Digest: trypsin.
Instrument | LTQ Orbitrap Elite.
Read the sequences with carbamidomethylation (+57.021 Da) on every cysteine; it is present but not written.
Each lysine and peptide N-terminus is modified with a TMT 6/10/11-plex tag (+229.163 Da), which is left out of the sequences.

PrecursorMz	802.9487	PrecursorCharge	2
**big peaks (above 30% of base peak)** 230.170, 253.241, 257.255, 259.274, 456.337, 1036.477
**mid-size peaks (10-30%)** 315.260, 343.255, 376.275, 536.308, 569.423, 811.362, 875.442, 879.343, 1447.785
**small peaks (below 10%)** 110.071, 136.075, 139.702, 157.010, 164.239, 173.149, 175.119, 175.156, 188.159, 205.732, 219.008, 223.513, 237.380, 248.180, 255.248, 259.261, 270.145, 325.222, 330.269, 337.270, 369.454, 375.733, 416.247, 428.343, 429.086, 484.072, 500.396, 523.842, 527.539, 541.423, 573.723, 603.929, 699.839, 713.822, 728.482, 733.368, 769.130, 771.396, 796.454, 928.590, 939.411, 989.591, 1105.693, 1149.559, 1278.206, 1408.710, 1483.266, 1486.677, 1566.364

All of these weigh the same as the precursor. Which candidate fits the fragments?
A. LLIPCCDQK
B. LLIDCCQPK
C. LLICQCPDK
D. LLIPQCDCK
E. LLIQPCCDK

D fits best. Looking at matched b and y ions, we get 7 for A, 6 for B, 6 for C, 9 for D and 7 for E.

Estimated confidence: confident
Matched peaks:
376.275  y1
536.308  y2
811.362  y4
939.411  y5
1036.477  y6
1149.559  y7
343.255  b1
456.337  b2
569.423  b3
315.260  a1
428.343  a2
541.423  a3
230.170  whole tag